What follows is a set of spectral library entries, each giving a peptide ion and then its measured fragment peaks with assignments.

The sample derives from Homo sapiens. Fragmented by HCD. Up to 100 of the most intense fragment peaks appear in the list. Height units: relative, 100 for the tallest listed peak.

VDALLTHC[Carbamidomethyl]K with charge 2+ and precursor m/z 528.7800
110.07 (18) H immonium
120.08 (44)
129.10 (13) y1-H2O
130.09 (9) y1-NH3
133.04 (3) C(cam) immonium
136.08 (4)
143.12 (5)
146.06 (8)
147.11 (15) y1
157.13 (19) int AL-CO
159.08 (5) int DA-CO
169.10 (20)
175.12 (9)
183.15 (3)
185.13 (12) int AL
187.07 (8) int DA
187.11 (38) a2
197.13 (6)
199.18 (4) int LL-CO
201.12 (5)
203.12 (5)
211.14 (6)
215.10 (100) b2
215.14 (13)
227.18 (4) int LL
233.16 (53)
239.11 (10) int TH
240.13 (5)
242.15 (6)
246.18 (5)
251.12 (5)
258.15 (9) a3
261.16 (18)
267.12 (3)
271.18 (6)
273.13 (4)
275.17 (7)
282.18 (13)
283.18 (17)
284.16 (5)
286.14 (88) b3
289.13 (6) y2-H2O
290.12 (4) y2-NH3
296.20 (7)
298.10 (14) int HC[Carbamidomethyl]
300.16 (16) int DAL
301.13 (9)
302.17 (3)
307.14 (56) y2
310.21 (3)
314.21 (3)
316.11 (3)
317.22 (7)
334.19 (4) int LTH-H2O
352.20 (8) int LTH
353.22 (13)
354.26 (8)
371.23 (13) a4
381.25 (4)
382.25 (12)
389.21 (5)
397.24 (8)
399.14 (10) int THC[Carbamidomethyl]
399.22 (12) b4
413.24 (6) int DALL
421.73 (4) y7^2
426.19 (5) y3-H2O
431.30 (3)
444.20 (52) y3
469.28 (4)
472.25 (5)
484.23 (3)
508.33 (4)
512.23 (6) int LTHC[Carbamidomethyl]
512.32 (4)
536.25 (9)
536.32 (4)
545.25 (76) y4
600.31 (3)
601.29 (8)
625.32 (3)
640.33 (9) y5-H2O
643.34 (4)
647.28 (4)
651.34 (4)
658.33 (98) y5
665.29 (17)
696.35 (5)
714.36 (3)
732.33 (25)
771.42 (38) y6
796.33 (41)
798.32 (4)
811.38 (3)
824.44 (4) y7-H2O
842.46 (52) y7
879.40 (6)
939.47 (4) y8-H2O
943.40 (10)
957.48 (51) y8
ID confidence: almost certain